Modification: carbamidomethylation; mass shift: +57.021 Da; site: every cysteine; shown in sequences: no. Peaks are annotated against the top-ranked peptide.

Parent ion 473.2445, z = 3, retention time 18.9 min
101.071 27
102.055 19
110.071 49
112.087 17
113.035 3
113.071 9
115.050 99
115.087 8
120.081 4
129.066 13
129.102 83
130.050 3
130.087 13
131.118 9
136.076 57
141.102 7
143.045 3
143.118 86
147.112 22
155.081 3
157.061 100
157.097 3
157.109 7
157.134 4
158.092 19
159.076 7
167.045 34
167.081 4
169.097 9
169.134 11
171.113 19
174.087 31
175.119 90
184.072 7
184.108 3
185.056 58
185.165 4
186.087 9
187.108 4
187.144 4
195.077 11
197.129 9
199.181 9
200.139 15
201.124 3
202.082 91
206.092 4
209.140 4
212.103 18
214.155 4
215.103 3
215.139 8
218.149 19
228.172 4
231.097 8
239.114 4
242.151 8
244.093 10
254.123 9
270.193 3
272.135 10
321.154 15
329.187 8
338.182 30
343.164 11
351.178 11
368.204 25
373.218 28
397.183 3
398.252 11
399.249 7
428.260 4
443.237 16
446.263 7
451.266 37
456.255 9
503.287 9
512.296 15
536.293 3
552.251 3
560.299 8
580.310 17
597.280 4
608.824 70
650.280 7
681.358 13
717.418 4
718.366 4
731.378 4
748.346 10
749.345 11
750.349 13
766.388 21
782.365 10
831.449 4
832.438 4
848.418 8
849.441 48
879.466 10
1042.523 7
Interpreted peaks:
mz,ion
175.119,y1 +R
338.182,y2 +Y
451.266,y3 +I
580.310,y4 +E
681.358,y5 +T
849.441,y7 +PA
560.299,y9(2+) +NR
608.824,y10(2+) +P
202.082,b2 +SN
157.109,y1-18
158.092,y1-17
321.154,y2-17
184.072,b2-18
185.056,b2-17
552.251,b5-17
174.087,a2
368.204,internal-PNR
536.293,internal-PNRPA
102.055,Imm-E
112.087,Imm-R-17
136.076,Imm-Y
Interpretation: SNPNRPATEIYR - 0.99
PTMs: none
Calculated monoisotopic mass: 1416.7110 Da
Precursor error: +0.5 ppm
Bonds covered: 8 of 11
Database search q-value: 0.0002
Source protein: Putative periplasmic trehalase (treA, Q8XDH7)
Protein positions: 286-297
Precursor neutral mass: 1416.712 Da
Order not fixed by the main ion series: S1-N2, N4-R5, P6-A7
Probably mixed in: RIQNAGTEVVEAK (3+, m/z 472.26): y1 147.112, y2 218.149, b2 270.193, b3 398.252, y4 446.263, b4 512.296, y8 832.438

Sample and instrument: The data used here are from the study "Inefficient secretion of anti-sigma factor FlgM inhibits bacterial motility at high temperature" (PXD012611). Species of origin: Escherichia coli. Experimental condition: run type: fraction series; material: cells; pool: peptides of all growth temperatures (37°C and 42°C); extract: high pH reversed-phase peptide fraction. Digested with trypsin. The mass spectrometer used for acquisition was Q Exactive.